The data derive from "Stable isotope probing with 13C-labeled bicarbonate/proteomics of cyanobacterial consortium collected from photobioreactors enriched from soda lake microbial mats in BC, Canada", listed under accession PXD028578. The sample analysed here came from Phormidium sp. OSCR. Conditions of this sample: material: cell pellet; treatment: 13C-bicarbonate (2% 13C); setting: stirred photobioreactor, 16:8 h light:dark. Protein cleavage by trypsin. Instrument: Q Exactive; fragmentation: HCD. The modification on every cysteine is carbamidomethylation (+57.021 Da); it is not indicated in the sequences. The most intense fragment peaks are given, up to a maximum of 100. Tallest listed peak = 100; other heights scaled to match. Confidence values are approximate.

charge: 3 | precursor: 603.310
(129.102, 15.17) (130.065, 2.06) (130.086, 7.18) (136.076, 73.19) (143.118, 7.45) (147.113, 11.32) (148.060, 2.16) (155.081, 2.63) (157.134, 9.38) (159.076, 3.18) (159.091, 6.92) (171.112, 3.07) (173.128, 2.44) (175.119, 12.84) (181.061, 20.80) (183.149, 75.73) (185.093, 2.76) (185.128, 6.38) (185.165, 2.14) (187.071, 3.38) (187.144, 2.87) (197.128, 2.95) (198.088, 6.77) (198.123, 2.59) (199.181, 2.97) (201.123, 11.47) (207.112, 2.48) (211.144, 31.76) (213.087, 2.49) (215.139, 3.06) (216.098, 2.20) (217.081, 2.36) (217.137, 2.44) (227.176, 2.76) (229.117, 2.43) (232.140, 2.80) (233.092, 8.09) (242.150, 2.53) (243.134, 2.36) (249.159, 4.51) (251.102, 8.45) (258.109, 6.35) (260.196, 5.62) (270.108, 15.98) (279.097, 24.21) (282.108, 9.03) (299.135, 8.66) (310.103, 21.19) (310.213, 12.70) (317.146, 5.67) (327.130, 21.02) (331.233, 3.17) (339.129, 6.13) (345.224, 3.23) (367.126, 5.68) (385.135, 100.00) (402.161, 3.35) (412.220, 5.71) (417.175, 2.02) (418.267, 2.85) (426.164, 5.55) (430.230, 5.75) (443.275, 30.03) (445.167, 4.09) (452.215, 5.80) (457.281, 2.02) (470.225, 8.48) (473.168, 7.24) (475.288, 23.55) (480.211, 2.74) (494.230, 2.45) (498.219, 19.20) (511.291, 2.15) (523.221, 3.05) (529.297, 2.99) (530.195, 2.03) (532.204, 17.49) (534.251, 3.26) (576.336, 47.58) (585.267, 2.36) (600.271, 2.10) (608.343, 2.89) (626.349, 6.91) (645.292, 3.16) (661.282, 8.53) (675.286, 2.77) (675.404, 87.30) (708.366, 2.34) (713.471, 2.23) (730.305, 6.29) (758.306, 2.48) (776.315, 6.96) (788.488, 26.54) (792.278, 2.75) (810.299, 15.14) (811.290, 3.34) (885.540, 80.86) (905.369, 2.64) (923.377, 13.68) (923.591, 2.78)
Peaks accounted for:
mz,ion
147.11,y1
260.20,y2
331.23,y3
418.27,y4
475.29,y5
576.34,y6
675.40,y7
788.49,y8
885.54,y9
443.28,y9(2+)
279.10,b2
426.16,b3
523.22,b4
810.30,b7
923.38,b8
129.10,y1-H2O
130.09,y1-NH3
201.12,y4-NH3(2+)
457.28,y5-H2O
792.28,b7-H2O
905.37,b8-H2O
251.10,a2
155.08,int(PG)
157.13,int(AL-CO)
159.08,int(TG)
183.15,int(IP-CO)
185.13,int(AL)
198.09,int(GSA-H2O)
211.14,int(IP)
216.10,int(GSA)
229.12,int(DI)
270.11,int(PGD)
310.21,int(PIV)
317.15,int(TGSA)
385.14,int(PGDD)
417.18,int(DFPG)
498.22,int(PGDDI)
136.08,imm(Y)
Candidate: YDFPGDDIPIVTGSALK
Certainty: high, 99%
Close rivals: nothing close
PTMs: none | Order not fixed by the main ion series: Y1-D2, G5-D7